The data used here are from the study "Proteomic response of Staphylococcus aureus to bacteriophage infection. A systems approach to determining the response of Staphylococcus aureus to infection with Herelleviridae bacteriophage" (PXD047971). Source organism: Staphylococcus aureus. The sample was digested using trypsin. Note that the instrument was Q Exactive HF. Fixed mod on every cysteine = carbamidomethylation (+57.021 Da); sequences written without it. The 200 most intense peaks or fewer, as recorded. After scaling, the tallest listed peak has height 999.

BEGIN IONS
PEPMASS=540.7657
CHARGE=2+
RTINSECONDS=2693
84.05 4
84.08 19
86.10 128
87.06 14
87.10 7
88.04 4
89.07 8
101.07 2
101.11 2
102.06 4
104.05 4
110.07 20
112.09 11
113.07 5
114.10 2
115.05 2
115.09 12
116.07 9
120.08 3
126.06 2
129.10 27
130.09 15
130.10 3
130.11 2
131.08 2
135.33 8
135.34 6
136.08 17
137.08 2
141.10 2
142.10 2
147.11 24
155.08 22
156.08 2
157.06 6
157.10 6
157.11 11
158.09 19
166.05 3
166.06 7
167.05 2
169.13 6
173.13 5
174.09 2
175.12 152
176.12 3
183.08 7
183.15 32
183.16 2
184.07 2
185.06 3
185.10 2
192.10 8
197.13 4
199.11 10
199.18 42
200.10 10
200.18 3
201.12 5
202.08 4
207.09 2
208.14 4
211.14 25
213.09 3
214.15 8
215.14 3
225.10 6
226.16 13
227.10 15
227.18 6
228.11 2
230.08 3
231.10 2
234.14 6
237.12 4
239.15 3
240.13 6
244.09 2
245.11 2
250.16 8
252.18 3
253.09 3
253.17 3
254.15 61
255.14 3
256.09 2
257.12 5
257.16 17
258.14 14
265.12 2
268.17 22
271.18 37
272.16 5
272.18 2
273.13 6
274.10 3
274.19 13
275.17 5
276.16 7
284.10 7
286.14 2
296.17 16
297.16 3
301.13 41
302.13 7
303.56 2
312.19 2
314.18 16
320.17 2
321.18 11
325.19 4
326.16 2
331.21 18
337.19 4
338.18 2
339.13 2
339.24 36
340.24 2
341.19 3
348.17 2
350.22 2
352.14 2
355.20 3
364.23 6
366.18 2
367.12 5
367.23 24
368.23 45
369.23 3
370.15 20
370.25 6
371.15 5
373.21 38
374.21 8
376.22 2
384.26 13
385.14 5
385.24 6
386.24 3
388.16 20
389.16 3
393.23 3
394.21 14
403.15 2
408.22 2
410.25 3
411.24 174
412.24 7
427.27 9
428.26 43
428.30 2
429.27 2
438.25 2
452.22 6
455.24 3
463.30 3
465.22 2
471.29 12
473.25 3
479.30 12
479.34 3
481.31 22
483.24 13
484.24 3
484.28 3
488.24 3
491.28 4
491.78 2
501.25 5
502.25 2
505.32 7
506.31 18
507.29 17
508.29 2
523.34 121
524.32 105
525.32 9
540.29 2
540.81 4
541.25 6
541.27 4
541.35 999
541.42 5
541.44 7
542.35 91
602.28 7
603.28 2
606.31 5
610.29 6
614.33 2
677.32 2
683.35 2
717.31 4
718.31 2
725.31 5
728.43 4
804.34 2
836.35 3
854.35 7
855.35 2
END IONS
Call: LIEDGTMSSK (90%)
Chemical formula: C44H77N11O18S; Explained intensity: 10%; Bonds covered: 7 of 9; Neutral mass: 1079.517 Da; Order not fixed by the main ion series: G5-T6
Fragment annotation:
y1 147.11
y2 234.14
y3 321.18
y4 452.22
y6 610.29
y7 725.31
y8 854.35
b2 227.18
y1-H2O 129.10
y1-NH3 130.09
y8-H2O 836.35
a2 199.18
immonium E-H2O 84.05
immonium K-NH3 84.08
immonium L/I 86.10
immonium D 88.04
immonium K 101.11
immonium E 102.06
immonium M 104.05
immonium L/I isotope 87.10
y1-H2O isotope 130.11
a2 isotope 200.18
y8 isotope 855.35